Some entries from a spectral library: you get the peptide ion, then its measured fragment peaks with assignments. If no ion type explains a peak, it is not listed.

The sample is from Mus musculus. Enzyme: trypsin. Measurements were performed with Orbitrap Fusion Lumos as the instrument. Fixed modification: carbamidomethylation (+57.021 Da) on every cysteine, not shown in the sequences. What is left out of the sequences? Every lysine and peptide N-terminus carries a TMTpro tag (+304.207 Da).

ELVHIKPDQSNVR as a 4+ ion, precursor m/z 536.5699
110.072 100 immonium H
175.120 11 y1
305.216 15 whole tag
392.243 10 b4^2
434.257 15 b1
547.347 32 b2
603.322 13 y5
624.357 12 y8^2
646.420 34 b3
718.355 9 y6
815.405 24 y7
Confidence: 99%